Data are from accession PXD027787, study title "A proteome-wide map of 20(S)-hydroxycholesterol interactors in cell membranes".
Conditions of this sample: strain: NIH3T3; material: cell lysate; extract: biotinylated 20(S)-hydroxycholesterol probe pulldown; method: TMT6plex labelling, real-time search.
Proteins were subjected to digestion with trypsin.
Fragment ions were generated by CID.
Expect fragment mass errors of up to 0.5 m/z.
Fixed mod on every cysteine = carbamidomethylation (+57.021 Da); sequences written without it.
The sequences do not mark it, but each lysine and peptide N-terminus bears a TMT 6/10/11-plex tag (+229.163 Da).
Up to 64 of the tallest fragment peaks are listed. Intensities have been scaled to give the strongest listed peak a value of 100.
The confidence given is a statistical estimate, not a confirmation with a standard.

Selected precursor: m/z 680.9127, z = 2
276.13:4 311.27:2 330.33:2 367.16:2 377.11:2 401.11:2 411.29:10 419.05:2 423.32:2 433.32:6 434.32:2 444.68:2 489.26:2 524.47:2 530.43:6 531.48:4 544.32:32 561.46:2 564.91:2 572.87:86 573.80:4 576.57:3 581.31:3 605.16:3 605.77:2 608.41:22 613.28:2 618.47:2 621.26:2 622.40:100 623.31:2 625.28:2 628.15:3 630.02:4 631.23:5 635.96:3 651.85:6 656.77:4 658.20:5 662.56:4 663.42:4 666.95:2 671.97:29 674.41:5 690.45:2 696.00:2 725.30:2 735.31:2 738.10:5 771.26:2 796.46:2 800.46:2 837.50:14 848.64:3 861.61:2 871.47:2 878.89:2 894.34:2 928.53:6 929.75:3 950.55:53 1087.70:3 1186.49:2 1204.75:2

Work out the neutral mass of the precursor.
Result 1359.811 Da; calc: (m/z − 1.00728) × 2.

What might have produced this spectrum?
  FLALYLHGVV - 0.99

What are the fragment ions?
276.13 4 ?
311.27 2 ?
330.33 2 ?
367.16 2 ?
377.11 2 ?
401.11 2 ?
411.29 10 y4+
419.05 2 ?
423.32 2 ?
433.32 6 ?
434.32 2 ?
444.68 2 ?
489.26 2 ?
524.47 2 ?
530.43 6 ?
531.48 4 ?
544.32 32 b7++
561.46 2 b3+
564.91 2 ?
572.87 86 b8++
573.80 4 ?
576.57 3 ?
581.31 3 ?
605.16 3 ?
605.77 2 ?
608.41 22 ?
613.28 2 ?
618.47 2 ?
621.26 2 ?
622.40 100 b9++
623.31 2 ?
625.28 2 ?
628.15 3 ?
630.02 4 ?
631.23 5 ?
635.96 3 ?
651.85 6 ?
656.77 4 ?
658.20 5 ?
662.56 4 ?
663.42 4 ?
666.95 2 ?
671.97 29 p-H2O++
674.41 5 b4+
690.45 2 ?
696.00 2 ?
725.30 2 ?
735.31 2 ?
738.10 5 ?
771.26 2 ?
796.46 2 ?
800.46 2 ?
837.50 14 b5+
848.64 3 ?
861.61 2 ?
871.47 2 ?
878.89 2 ?
894.34 2 ?
928.53 6 ?
929.75 3 ?
950.55 53 b6+
1087.70 3 b7+
1186.49 2 ?
1204.75 2 ?

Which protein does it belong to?
Large ribosomal subunit protein mL37 (Mrpl37, Q921S7), residues 414 to 423.

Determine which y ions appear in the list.
y4.

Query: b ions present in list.
b3, b4, b5, b6, b7, b8 and b9.